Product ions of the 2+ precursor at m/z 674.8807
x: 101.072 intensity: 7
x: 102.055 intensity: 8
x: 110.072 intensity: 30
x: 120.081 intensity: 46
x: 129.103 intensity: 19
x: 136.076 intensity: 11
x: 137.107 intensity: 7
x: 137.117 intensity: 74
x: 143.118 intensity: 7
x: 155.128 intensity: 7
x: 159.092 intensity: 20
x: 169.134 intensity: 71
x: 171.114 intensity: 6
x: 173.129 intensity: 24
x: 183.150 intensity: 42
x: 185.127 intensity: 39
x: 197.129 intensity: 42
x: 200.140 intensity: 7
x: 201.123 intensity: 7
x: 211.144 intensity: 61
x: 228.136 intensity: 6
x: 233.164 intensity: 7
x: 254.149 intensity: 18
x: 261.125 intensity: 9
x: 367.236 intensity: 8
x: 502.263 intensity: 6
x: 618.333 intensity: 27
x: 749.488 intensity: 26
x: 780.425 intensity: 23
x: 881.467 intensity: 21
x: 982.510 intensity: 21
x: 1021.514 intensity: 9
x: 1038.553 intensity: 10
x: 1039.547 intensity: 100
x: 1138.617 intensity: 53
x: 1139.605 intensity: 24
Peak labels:
- immonium F, 120.08
- immonium Y, 136.08
- PV-CO internal, 169.13
- a2, 183.15
- y1, 185.13
- PV internal, 197.13
- b2, 211.14
- PVG internal, 254.15
- b4, 367.24
- y11 2+, 618.33
- y6, 780.43
- y7, 881.47
- y8, 982.51
- y9-H2O, 1021.51
- y9, 1039.55
- y10, 1138.62
Shortlist:
- LPVGTTATLYFR[Label:13C(6)15N(4)]: confident
Modifications: a heavy SILAC label on R12 | Formula: C57[13C]6H99N11[15N]4O17 | Monoisotopic mass: 1347.7426 Da | Intensity explained: 65%

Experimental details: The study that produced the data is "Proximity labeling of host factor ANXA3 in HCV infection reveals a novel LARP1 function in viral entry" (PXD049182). The study looks for host proteins near annexin A3 (ANXA3) in hepatitis C virus-infected hepatoma cells, using BioID2 proximity labeling with SILAC quantification. ANXA3-BioID2 or BioID2-only cells, HCV-infected or uninfected, were biotin-labeled. Recorded for this sample: organism: Homo sapiens; hepatitis C virus; strain: Huh7.5; material: cell lysate streptavidin pull-down; extract: biotinylated proteins, streptavidin enrichment, in-gel trypsin digest. The proteins were cleaved with trypsin. Mass spectrometer: Q Exactive. Fragmentation method: HCD.